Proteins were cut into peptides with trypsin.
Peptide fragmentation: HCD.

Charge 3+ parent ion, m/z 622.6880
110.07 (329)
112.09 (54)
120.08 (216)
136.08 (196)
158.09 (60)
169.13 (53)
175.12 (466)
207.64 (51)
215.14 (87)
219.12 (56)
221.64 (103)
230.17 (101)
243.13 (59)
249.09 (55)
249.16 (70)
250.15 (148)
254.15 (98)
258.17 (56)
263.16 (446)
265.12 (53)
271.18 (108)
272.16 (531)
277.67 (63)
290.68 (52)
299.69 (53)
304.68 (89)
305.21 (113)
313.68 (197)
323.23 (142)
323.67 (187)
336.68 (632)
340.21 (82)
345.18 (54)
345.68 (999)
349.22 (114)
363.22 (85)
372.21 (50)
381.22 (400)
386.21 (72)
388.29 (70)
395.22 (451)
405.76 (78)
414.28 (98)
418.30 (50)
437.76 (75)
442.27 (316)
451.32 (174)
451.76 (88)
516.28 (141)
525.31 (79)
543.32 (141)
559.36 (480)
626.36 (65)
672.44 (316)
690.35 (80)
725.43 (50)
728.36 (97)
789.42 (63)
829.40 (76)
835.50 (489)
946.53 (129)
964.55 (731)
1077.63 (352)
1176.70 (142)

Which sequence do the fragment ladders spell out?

Precursor m/z = 622.6880, charge = 3+, neutral mass = 1865.042 Da.

Start at 19.018 (water plus a proton) and follow the y series from the C-terminus:
y1 175.12: +156.10 = R
y 559.36: +384.24 = a stretch that the mass alone does not identify
y 672.44: +113.08 = L/I
y 835.50: +163.06 = Y
y 964.55: +129.05 = E
y 1077.63: +113.08 = L/I
y 1176.70: +99.07 = V
Step from the final y ion to the whole peptide (MH+): 689.35 = a stretch that the mass alone does not identify

b series from the N-terminal end, starting value H+ (1.007):
b1 442.27: +441.26 = H with the terminal +304.21
b2 543.32: +101.05 = T
b3 690.35: +147.03 = M(+15.99)
b4 789.42: +99.07 = V

Together the steps give [TMTpro]-HTM[Oxidation]VLEYL[gap 384.24]R, with each open stretch written as its mass. Any L could be I.

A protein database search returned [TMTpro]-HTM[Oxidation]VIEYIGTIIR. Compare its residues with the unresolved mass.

384.24 = GTII (calculated 384.237)
Its calculated mass is 1865.041 Da, and the precursor gives 1865.042.

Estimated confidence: 99%
Assignments: Imm-H at 110.07; Imm-R-NH3 at 112.09; Imm-Y at 136.08; y1-NH3 at 158.09; y1 at 175.12; internal TI at 215.14; b1(2+) at 221.64; internal IE at 243.13; internal TM[Oxidation] at 249.09; b2-H2O(2+) at 263.16; y2-NH3 at 271.18; b2(2+) at 272.16; whole tag at 305.21; b3-H2O(2+) at 336.68; b3(2+) at 345.68; b4-H2O(2+) at 386.21; b4(2+) at 395.22; a1 at 414.28; b1 at 442.27; b5(2+) at 451.76; b6(2+) at 516.28; b2-H2O at 525.31; b2 at 543.32; y5 at 559.36; b3-CH4SO at 626.36; y6 at 672.44; b3 at 690.35; b4-CH4SO at 725.43; b4 at 789.42; y7 at 835.50; y8-H2O at 946.53; y8 at 964.55; y9 at 1077.63; y10 at 1176.70